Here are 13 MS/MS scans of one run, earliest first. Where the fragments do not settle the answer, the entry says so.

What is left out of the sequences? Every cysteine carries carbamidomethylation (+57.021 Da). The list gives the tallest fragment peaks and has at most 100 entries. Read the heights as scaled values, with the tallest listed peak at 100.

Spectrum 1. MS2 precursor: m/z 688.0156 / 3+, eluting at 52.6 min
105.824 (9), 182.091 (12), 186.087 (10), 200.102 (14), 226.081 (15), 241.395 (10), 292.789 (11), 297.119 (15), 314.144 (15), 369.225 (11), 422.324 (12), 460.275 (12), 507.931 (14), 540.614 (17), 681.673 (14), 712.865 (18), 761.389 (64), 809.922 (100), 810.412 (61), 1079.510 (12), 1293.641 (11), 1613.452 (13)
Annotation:
mz,ion
369.225,y3
712.865,y15^2
761.389,y16^2
809.922,y17^2
200.102,b2
314.144,b3
182.091,b2-H2O
297.119,b3-NH3
681.673,parent-NH3^3
186.087,int. AN
Leading candidate: QANQPPPASGSGAATEARPPR as its M+2 isotope (0.90)

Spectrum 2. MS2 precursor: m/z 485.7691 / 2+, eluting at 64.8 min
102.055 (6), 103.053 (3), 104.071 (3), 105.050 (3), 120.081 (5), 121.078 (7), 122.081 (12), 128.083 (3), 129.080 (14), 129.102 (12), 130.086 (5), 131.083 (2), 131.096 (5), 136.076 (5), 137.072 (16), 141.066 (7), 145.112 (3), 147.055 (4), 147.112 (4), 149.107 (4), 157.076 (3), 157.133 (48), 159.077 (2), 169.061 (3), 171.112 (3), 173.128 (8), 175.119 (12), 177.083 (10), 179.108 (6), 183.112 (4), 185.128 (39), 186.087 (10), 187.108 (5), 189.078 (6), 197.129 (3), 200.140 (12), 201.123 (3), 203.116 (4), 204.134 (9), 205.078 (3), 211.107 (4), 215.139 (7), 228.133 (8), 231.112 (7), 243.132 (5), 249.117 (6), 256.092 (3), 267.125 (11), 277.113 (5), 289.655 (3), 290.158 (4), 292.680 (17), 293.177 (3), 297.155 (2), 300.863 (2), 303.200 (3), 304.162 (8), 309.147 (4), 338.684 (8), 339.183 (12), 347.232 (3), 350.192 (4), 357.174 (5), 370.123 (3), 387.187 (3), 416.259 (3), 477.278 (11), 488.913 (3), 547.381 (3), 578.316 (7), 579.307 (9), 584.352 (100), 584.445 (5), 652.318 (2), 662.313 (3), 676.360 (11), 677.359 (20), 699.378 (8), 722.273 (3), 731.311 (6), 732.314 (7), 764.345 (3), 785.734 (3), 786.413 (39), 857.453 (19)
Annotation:
mz,ion
175.119,y1
416.259,y3
584.352,y5
292.680,y5^2
699.378,y6
350.192,y6^2
786.413,y7
857.453,y8
185.128,b2
387.187,b4
157.133,a2
131.083,int. AS-CO
141.066,int. AS-H2O
159.077,int. AS
297.155,int. PAQ
Leading candidate: IASDPAQLR (0.99)

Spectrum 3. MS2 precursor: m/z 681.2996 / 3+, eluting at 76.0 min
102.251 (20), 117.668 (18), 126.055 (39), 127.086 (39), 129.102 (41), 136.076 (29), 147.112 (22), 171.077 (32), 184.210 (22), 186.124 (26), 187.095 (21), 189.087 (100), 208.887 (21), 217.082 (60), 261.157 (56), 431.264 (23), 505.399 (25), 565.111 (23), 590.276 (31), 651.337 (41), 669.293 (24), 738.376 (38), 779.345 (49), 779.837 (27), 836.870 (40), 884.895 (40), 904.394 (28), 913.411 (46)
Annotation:
mz,ion
147.112,y1
261.157,y3
431.264,y5
651.337,y7
738.376,y8
779.345,y16^2
884.895,y18^2
913.411,y19^2
217.082,b2
129.102,y1-H2O
186.124,y2-H2O
904.394,y19-H2O^2
189.087,a2
136.076,immonium Y
Leading candidate: SEGPNSEGKGDDMSGYGLGGK (0.90)

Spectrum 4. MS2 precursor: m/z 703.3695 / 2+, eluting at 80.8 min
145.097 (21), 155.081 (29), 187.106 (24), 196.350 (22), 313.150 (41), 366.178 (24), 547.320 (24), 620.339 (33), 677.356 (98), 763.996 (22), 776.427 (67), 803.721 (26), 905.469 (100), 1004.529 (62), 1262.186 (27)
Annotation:
mz,ion
620.339,y6
677.356,y7
776.427,y8
905.469,y9
1004.529,y10
155.081,b2-H2O
313.150,b4-H2O
145.097,a2
Leading candidate: ATASAVEVGGSTISR (0.90)

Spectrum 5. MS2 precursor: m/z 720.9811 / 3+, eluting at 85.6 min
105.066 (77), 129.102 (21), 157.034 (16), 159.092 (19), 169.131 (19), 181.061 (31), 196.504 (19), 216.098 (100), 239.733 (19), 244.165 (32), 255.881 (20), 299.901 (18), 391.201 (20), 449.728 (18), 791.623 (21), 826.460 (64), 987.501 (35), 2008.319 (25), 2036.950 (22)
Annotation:
mz,ion
244.165,y2
826.460,y7
216.098,b2
129.102,y1-H2O
159.092,immonium W
Leading candidate: SQWDDEDAEEEPVEEKPK as its M+1 isotope (0.60); alternatively something unlisted (0.40)

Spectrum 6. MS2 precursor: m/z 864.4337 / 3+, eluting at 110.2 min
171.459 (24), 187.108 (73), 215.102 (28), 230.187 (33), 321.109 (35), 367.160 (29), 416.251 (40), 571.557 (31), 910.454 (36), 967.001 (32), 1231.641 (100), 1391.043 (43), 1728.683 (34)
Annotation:
mz,ion
416.251,y4
1231.641,y12
910.454,y18^2
967.001,y19^2
215.102,b2
187.108,a2
Leading candidate: DVEQVSLDATTAEPTDTTATKPATK as its M+1 isotope (0.60); alternatively something unlisted (0.40)

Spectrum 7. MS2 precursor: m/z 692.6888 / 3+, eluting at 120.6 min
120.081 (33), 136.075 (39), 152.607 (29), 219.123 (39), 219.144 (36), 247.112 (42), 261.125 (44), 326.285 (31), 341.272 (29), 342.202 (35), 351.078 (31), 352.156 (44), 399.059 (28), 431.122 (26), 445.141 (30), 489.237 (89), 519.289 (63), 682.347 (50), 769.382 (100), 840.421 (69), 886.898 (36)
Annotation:
mz,ion
519.289,y5
682.347,y6
769.382,y7
840.421,y8
136.075,immonium Y
Leading candidate: YKDGVLLASDTAASYGSTVR as its M+2 isotope (0.60); alternatively something unlisted (0.40)

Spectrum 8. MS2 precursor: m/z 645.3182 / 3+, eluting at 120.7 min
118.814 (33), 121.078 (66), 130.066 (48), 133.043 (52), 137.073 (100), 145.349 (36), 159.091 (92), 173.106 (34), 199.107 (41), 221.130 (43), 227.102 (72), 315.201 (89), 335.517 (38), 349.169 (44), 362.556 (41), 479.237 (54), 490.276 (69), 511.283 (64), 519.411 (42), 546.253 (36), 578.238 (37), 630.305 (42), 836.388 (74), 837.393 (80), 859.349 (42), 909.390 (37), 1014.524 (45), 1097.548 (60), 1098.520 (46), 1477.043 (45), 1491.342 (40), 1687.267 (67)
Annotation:
mz,ion
315.201,y3
630.305,y6
1097.548,y10
490.276,b4
836.388,b6
133.043,immonium C(cam)
159.091,immonium W
837.393,b6 M+1
Leading candidate: RAVYWCPELQAEDPAK as its M+1 isotope (0.70); alternatively something unlisted (0.30)

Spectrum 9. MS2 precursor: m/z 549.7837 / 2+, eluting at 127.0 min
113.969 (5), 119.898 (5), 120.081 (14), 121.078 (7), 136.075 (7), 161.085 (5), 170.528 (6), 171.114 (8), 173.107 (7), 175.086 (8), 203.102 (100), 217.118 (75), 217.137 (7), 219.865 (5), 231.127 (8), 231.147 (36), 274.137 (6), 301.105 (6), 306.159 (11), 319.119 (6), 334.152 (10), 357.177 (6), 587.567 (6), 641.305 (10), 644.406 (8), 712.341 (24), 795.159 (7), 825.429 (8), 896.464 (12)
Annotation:
mz,ion
203.102,y2
274.137,y3
641.305,b6
712.341,b7
825.429,b8
896.464,b9
357.177,int. GDAI
120.081,immonium F
Leading candidate: HFGDAIALAPS (0.75); alternatively something unlisted (0.25)

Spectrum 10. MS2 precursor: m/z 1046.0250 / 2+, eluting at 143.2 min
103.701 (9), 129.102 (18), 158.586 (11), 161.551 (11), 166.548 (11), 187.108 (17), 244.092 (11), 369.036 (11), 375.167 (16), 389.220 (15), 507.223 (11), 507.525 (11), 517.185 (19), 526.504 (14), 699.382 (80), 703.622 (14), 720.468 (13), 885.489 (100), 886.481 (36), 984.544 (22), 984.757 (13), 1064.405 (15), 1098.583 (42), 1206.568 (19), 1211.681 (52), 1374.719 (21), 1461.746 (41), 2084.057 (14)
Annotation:
mz,ion
187.108,y2
885.489,y9
984.544,y10
1098.583,y11
1211.681,y12
1374.719,y13
1461.746,y14
1206.568,b11
244.092,int. DQ
375.167,int. GGPY
389.220,int. PYK
Leading candidate: LSDDQASYINVPVGGPYKPA (0.90)

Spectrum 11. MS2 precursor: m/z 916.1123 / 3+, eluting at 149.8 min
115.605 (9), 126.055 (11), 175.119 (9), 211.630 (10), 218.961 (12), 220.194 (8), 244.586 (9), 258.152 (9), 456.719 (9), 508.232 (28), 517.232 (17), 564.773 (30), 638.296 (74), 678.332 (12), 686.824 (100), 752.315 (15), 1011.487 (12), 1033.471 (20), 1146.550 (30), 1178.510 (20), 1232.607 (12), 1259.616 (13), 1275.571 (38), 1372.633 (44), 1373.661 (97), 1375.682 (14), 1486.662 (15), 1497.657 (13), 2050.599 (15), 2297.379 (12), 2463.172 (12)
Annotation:
mz,ion
175.119,y1
752.315,y6
1178.510,y10
1275.571,y11
638.296,y11^2
1372.633,y12
686.824,y12^2
1486.662,y13
258.152,b2
1033.471,b10
517.232,b10^2
1146.550,b11
1259.616,b12
1373.661,b13
508.232,b10-H2O^2
564.773,b11-H2O^2
678.332,b13-H2O^2
Leading candidate: TRPNSDGGFTLINPPPETVFEEGDR as its M+1 isotope (0.90)

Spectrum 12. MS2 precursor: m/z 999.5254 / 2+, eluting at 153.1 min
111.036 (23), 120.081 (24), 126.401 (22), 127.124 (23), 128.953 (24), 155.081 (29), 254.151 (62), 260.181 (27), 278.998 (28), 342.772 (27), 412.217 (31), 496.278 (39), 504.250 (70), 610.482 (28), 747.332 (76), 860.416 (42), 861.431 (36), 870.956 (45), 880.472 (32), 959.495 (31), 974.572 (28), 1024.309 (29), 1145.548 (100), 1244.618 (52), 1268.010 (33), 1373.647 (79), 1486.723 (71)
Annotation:
mz,ion
504.250,y5
747.332,y8
860.416,y9
959.495,y10
1145.548,y12
1244.618,y13
1373.647,y14
412.217,b5
861.431,y18-H2O^2
155.081,int. PG
Leading candidate: VGTPGVLEVDAVIGADGANSR as its M+1 isotope (0.90)

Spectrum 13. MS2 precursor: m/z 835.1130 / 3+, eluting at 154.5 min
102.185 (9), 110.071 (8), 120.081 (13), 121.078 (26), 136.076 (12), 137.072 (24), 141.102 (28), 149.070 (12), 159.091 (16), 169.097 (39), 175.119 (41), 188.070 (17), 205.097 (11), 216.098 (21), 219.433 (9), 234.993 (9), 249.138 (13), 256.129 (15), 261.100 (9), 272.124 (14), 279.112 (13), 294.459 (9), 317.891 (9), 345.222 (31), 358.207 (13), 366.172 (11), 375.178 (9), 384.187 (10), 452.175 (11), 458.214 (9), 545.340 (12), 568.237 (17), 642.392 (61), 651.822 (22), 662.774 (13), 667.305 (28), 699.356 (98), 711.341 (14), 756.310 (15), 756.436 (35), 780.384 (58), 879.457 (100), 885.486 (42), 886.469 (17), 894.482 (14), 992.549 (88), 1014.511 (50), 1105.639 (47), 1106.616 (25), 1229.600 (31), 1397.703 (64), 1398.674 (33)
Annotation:
mz,ion
175.119,y1
345.222,y3
545.340,y5
642.392,y6
756.436,y7
885.486,y8
1014.511,y9
1229.600,y11
1397.703,y13
699.356,y13^2
568.237,b5
667.305,b6
780.384,b7
879.457,b8
992.549,b9
1105.639,b10
141.102,int. PA-CO
169.097,int. PA
216.098,int. SQ
256.129,int. PAS
384.187,int. PASQ
110.071,immonium H
Leading candidate: SEVHDVLVLLPASQEENPSLAVR as its M+1 isotope (0.99)

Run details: Sample from Physcomitrium patens. The protease used was trypsin. Instrument and fragmentation method: Q Exactive, HCD.